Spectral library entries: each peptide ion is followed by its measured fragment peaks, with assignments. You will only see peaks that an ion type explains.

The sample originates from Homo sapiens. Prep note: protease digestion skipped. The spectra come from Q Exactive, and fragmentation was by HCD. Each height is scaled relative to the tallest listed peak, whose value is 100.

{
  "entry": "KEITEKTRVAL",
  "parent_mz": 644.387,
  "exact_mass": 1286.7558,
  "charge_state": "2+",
  "peak_mz": [101.108, 132.102, 240.134, 258.144, 353.218, 371.230, 493.786, 515.816, 559.353, 571.335, 578.836, 580.340, 601.317, 635.871, 687.452, 729.414, 816.494, 917.544, 1030.625, 1159.663],
  "intensity": [20, 20, 77, 22, 33, 36, 21, 31, 27, 18, 43, 42, 20, 84, 41, 11, 37, 100, 76, 43],
  "ion": ["a1", "y1", "b2-H2O", "b2", "b3-H2O", "b3", "b8(2+)", "y9(2+)", "y5", "y10-H2O(2+)", "b10(2+)", "y10(2+)", "b5", "precursor-NH3(2+)", "y6", "b6", "y7", "y8", "y9", "y10"]
}
Probability: 0.99

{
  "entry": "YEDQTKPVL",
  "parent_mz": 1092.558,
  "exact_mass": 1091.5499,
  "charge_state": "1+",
  "peak_mz": [84.081, 86.097, 136.076, 197.128, 212.139, 230.114, 230.150, 244.092, 265.119, 293.113, 327.131, 328.223, 340.199, 345.140, 358.209, 373.137, 408.139, 456.318, 473.238, 508.203, 536.198, 557.364, 609.251, 619.235, 620.221, 637.246, 668.401, 685.426, 747.330, 748.320, 765.339, 800.451, 834.403, 862.402, 933.467, 943.452, 961.465, 1074.554, 1075.534],
  "intensity": [10, 5, 12, 7, 5, 7, 26, 16, 8, 28, 6, 14, 7, 27, 7, 8, 19, 36, 7, 14, 44, 11, 14, 51, 14, 100, 5, 8, 29, 15, 63, 12, 10, 9, 7, 7, 32, 12, 9],
  "ion": ["immonium K-NH3", "immonium L/I", "immonium Y", "int(PV)", "int(TK-H2O)", "int(QT)", "int(TK)", "int(DQ)", "a2", "b2", "int(DQT-H2O)", "y3", "int(QTK-H2O)", "int(DQT)", "int(QTK)", "int(EDQ)", "b3", "y4", "int(DQTK)", "a4", "b4", "y5", "a5", "b5-H2O", "b5-NH3", "b5", "y6-NH3", "y6", "b6-H2O", "b6-NH3", "b6", "y7", "a7", "b7", "a8", "b8-H2O", "b8", "precursor-H2O", "precursor-NH3"]
}
Probability: 0.99